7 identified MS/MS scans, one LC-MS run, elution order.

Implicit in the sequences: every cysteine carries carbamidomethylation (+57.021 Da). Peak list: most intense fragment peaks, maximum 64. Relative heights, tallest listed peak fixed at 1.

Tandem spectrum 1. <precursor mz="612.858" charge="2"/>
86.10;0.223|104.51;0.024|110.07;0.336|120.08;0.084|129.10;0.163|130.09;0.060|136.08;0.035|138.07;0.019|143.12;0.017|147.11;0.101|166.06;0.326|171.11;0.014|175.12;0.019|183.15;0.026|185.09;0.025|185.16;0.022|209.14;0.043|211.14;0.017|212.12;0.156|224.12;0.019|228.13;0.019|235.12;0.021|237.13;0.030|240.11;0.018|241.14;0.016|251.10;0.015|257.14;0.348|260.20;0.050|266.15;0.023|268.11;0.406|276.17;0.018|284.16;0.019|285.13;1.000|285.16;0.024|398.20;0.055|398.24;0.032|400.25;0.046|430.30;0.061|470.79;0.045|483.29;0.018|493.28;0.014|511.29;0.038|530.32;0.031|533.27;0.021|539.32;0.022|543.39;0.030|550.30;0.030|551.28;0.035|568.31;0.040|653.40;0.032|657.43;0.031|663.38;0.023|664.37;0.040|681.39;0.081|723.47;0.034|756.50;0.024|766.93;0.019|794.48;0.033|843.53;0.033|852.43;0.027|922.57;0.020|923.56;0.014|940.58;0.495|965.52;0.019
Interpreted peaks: Imm-L/I at 86.10; Imm-H at 110.07; Imm-F at 120.08; y1-H2O at 129.10; y1-NH3 at 130.09; int LG-CO at 143.12; y1 at 147.11; int LG at 171.11; int PS at 185.09; int NL at 228.13; int HP at 235.12; a2 at 257.14; y2 at 260.20; int PSV-H2O at 266.15; int PSV at 284.16; b2 at 285.13; int NLG at 285.16; int PSVN at 398.20; int NLGI at 398.24; y4 at 430.30; y9²⁺ at 470.79; int PSVNL at 511.29; y10-H2O²⁺ at 530.32; y10²⁺ at 539.32; y5 at 543.39; int PSVNLG at 568.31; y6 at 657.43; y7 at 756.50; y8 at 843.53; b8 at 852.43; y9-H2O at 922.57; y9-NH3 at 923.56; y9 at 940.58; b9 at 965.52
Best match: FHPSVNLGIIK (near certain)
Protein: Glutamate dehydrogenase (Cthe_0374, A3DCD3) | Residues whose order the peaks leave open: none

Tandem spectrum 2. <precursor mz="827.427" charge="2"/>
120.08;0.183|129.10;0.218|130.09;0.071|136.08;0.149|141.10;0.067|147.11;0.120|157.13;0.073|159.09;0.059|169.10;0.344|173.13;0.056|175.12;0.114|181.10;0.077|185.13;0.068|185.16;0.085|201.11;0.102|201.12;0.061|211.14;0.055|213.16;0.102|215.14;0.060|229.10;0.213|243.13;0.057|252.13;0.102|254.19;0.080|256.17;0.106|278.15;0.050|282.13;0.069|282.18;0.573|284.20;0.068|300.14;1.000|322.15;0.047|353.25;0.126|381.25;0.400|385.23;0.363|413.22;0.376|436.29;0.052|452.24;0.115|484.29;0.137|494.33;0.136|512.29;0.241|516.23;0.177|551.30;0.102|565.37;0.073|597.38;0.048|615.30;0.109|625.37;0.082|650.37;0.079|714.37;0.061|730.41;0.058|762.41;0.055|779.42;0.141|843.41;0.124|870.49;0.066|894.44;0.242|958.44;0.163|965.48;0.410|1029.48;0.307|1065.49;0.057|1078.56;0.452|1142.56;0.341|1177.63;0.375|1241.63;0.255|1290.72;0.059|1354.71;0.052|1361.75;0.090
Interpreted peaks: int PA-CO at 141.10; int AI-CO at 157.13; int PA at 169.10; y1 at 175.12; int AI at 185.13; int IV-CO at 185.16; a2 at 201.11; int IV at 213.16; b2 at 229.10; int VVG at 256.17; b3-H2O at 282.13; int PAI at 282.18; int AIV at 284.20; b3 at 300.14; y2 at 322.15; int PAIV at 381.25; a4 at 385.23; b4 at 413.22; y4-CH4SO at 452.24; a5 at 484.29; int PAIVL at 494.33; b5 at 512.29; y4 at 516.23; y5-CH4SO at 551.30; int PAIVLA at 565.37; a6 at 597.38; y5 at 615.30; b6 at 625.37; y6-CH4SO at 650.37; y6 at 714.37; y7-CH4SO at 779.42; y7 at 843.41; y8-CH4SO at 894.44; y8 at 958.44; y9-CH4SO at 965.48; y9 at 1029.48; y10-CH4SO at 1078.56; y10 at 1142.56; b12-H2O at 1177.63; y11 at 1241.63; y12-CH4SO at 1290.72; y12 at 1354.71; y13-CH4SO at 1361.75
Best match: MPAIVLADEVVGHM[Oxidation]R (near certain)
Protein: OorA subunit of 2-oxoglutarate:acceptor oxidoreductase (COPRO5265_1079, B5Y9E3) | Residues whose order the peaks leave open: M1-P2, G12-H13

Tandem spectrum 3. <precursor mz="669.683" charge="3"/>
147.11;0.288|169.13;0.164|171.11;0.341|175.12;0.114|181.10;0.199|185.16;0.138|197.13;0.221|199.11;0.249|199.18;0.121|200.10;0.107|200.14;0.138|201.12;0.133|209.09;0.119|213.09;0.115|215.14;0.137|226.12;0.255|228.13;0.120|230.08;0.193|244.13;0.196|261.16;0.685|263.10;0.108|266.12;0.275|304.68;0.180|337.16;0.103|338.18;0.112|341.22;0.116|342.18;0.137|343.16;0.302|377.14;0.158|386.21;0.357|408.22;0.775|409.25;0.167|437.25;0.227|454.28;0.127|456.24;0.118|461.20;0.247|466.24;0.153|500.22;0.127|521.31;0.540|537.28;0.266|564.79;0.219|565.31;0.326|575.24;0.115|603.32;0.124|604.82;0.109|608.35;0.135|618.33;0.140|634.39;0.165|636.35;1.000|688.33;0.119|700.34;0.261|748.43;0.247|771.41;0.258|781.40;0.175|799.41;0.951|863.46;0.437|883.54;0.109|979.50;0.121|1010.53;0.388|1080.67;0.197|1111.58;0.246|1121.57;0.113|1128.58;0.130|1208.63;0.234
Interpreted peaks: y1 at 147.11; int PT-CO at 171.11; int PT-H2O at 181.10; int PT at 199.11; int QA at 200.10; int NL-CO at 200.14; int SL at 201.12; int NL at 228.13; int DN at 230.08; y2-NH3 at 244.13; y2 at 261.16; int FD at 263.10; int HQ at 266.12; int HQA at 337.16; int SLH at 338.18; int NLL at 341.22; int DNL at 343.16; int FDN at 377.14; y3 at 408.22; a4 at 409.25; b4 at 437.25; int DNLL at 456.24; int PTFD at 461.20; int SLHQ at 466.24; int HQAY at 500.22; y4 at 521.31; b5 at 565.31; int PTFDN at 575.24; y10²⁺ at 604.82; a6 at 608.35; b6-H2O at 618.33; y5 at 634.39; b6 at 636.35; int PTFDNL at 688.33; y6 at 748.43; a7 at 771.41; b7-H2O at 781.40; b7 at 799.41; y7 at 863.46; b9-H2O at 979.50; y8 at 1010.53; y9 at 1111.58; y10 at 1208.63
Best match: VSLHQAYPTFDNLLFNK (near certain)
Protein: Extracellular solute-binding protein family 1 (Cthe_1046, A3DE99) | Residues whose order the peaks leave open: V1-H4

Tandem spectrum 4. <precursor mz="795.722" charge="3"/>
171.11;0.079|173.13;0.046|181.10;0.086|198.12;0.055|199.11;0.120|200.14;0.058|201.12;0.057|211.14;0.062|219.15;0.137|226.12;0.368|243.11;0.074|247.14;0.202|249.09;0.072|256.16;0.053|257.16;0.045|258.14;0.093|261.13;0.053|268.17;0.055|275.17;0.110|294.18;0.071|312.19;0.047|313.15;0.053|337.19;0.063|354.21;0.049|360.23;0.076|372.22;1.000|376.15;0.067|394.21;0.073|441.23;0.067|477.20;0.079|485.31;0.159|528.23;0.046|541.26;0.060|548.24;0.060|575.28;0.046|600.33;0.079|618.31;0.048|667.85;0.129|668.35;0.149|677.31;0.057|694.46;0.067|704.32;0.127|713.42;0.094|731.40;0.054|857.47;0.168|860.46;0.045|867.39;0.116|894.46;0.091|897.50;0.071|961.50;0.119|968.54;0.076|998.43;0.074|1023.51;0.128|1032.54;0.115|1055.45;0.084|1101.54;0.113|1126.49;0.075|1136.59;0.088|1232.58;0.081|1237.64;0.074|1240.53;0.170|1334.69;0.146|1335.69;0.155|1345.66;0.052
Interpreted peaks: int GAN at 243.11; y2-H2O at 257.16; y2-NH3 at 258.14; b2 at 261.13; y2 at 275.17; int PQS at 313.15; y3-H2O at 354.21; y3 at 372.22; int M[Oxidation]LD at 376.15; int TM[Oxidation]LD at 477.20; y4 at 485.31; int PQSVE at 541.26; b5 at 575.28; y5 at 600.33; b6 at 704.32; y6 at 713.42; y7 at 860.46; b7 at 867.39; y8-CH4SO at 897.50; y8 at 961.50; y9-CH4SO at 968.54; b8 at 998.43; y9 at 1032.54; b9 at 1055.45; b10 at 1126.49; b11 at 1240.53
Best match: YPQSVEYMGANIATM[Oxidation]LDIPQK (near certain)
Protein: Methyl-coenzyme M reductase I subunit beta (mcrB, O27236) | Residues whose order the peaks leave open: Y1-P2, Q3-V5, Q20-K21

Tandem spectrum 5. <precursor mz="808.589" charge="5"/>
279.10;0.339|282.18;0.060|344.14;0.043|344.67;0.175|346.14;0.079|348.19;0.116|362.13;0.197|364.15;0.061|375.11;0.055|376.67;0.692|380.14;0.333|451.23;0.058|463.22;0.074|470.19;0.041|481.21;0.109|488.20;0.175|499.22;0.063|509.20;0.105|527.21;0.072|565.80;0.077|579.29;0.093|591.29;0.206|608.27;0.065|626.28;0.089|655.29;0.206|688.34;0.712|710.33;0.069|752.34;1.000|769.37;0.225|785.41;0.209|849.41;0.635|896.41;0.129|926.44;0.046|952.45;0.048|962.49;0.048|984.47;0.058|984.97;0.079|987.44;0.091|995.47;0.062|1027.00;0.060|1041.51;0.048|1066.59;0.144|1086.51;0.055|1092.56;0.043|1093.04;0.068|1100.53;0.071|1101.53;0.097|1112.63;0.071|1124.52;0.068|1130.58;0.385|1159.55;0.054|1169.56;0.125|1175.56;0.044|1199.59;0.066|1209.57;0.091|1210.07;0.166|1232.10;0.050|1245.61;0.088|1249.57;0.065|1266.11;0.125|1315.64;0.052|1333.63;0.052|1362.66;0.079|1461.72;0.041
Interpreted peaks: b2 at 279.10; int DEV at 344.14; y6-CH4SO²⁺ at 344.67; int DTF-H2O at 346.14; int TFV at 348.19; b3-H2O at 362.13; int DTF at 364.15; y6²⁺ at 376.67; b3 at 380.14; y3 at 451.23; int DTFV at 463.22; a4 at 499.22; b4-H2O at 509.20; b4 at 527.21; y5-CH4SO at 591.29; b5-H2O at 608.27; b5 at 626.28; y5 at 655.29; y6-CH4SO at 688.34; y6 at 752.34; y8 at 952.45; y11 at 1333.63
Best match: YDTFVITDEVYEHIVYPPHHHIYFASLPGM[Oxidation]FER (very likely)
Protein: Aminotransferase (Cthe_2793, A3DJ63) | Residues whose order the peaks leave open: Y1-D2, I6-I22, Y23-A25, S26-L27, G29-M30, F31-R33
Probably co-isolated: SGDLDPAIPIWM[Oxidation]MR [z=2] - b5 at 488.20; b8 at 769.37; y6 at 849.41; y7 at 962.49; y9 at 1130.58; y10 at 1245.61

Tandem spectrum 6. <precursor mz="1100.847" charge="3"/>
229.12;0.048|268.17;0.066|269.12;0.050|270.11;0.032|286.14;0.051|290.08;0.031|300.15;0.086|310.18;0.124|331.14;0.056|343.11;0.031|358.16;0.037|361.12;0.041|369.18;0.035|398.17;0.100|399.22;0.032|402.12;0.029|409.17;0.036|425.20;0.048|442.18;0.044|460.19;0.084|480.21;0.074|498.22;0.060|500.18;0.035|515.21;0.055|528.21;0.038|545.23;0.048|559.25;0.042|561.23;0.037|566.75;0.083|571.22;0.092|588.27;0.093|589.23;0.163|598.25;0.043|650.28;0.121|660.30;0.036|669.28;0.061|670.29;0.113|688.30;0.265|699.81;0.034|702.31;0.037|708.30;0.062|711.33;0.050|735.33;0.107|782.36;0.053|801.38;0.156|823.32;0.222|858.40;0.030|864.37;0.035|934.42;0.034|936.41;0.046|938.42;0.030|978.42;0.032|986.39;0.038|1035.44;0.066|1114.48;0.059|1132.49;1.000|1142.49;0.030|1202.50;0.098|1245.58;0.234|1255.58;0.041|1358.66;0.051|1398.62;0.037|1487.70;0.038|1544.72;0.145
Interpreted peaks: b2 at 229.12; int PVA at 268.17; int PGN at 269.12; int VGE at 286.14; int EC at 290.08; int GEI at 300.15; y2 at 310.18; int CAV at 331.14; int ECA-H2O at 343.11; b3 at 358.16; int ECA at 361.12; int PGNE at 398.17; int VGEI at 399.22; int GNDD at 402.12; y3 at 425.20; int VECA at 460.19; b4-H2O at 500.18; int PGNEF at 545.23; a5 at 561.23; y9²⁺ at 566.75; b5-H2O at 571.22; y4 at 588.27; b5 at 589.23; b6-H2O at 670.29; b6 at 688.30; int PGNEFY at 708.30; y5 at 735.33; b7 at 801.38; b8 at 858.40; y6 at 864.37; y7 at 978.42; y8 at 1035.44; y9-H2O at 1114.48; y9 at 1132.49; b11 at 1202.50; y10 at 1245.58; y11 at 1358.66; b13 at 1398.62; y12 at 1487.70; y13 at 1544.72
Best match: EVECAVLGNDDPVASTVGEIIPGNEFYDYK (near certain)
Protein: D-alanine--D-alanine ligase (ddl, A3DGS7) | Residues whose order the peaks leave open: E1-V2, C4-A5, N9-D11, P12-V13, A14-V17, Y29-K30

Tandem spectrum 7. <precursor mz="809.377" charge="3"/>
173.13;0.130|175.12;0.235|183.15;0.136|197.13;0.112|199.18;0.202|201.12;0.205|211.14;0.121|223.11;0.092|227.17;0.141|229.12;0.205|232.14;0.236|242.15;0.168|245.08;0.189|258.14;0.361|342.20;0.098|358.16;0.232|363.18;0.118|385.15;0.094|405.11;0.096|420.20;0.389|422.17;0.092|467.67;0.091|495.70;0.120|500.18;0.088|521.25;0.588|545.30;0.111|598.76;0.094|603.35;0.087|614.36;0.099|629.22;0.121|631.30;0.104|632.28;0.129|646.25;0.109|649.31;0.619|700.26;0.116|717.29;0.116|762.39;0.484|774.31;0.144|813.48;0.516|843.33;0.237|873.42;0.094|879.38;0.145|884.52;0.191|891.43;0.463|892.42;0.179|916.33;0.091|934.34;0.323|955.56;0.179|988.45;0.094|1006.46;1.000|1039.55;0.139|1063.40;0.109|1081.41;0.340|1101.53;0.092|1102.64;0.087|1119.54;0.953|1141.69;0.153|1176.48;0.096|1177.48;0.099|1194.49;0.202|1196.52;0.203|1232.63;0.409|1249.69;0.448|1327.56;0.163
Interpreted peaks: y1 at 175.12; int LI-CO at 199.18; int LD-CO at 201.12; int LI at 227.17; int LD at 229.12; y2 at 232.14; b2 at 242.15; int DE at 245.08; int ILD at 342.20; int LDE at 358.16; y3 at 363.18; b3-NH3 at 385.15; int CDE at 405.11; y4 at 420.20; b4-NH3 at 500.18; y5 at 521.25; b5-NH3 at 629.22; y6-H2O at 631.30; y6-NH3 at 632.28; b5 at 646.25; y6 at 649.31; b6-NH3 at 700.26; b6 at 717.29; y7 at 762.39; b7 at 774.31; y8-H2O at 873.42; y8 at 891.43; b8-H2O at 916.33; b8 at 934.34; y9-H2O at 988.45; y9 at 1006.46; b9-H2O at 1063.40; b9 at 1081.41; y10-H2O at 1101.53; y10 at 1119.54; b10-H2O at 1176.48; b10-H2O M+1 at 1177.48; b10 at 1194.49; y11 at 1232.63
Best match: QLCDEAGCFLILDEIQTGMGR (near certain)
Protein: Putrescine aminotransferase (Putrescine--2-oxoglutaricacid transaminase) (PATase) (PAT) (COPRO5265_0652, B5Y8A4) | Residues whose order the peaks leave open: Q1-L2, C3-E5

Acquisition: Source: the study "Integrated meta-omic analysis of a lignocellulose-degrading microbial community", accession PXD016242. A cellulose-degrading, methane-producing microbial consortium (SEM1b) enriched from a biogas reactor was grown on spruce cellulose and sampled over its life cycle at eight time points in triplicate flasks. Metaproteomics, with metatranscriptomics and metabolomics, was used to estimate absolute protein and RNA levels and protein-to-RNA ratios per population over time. Proteolysis was carried out with trypsin. Instrument = Q Exactive; fragmentation = HCD.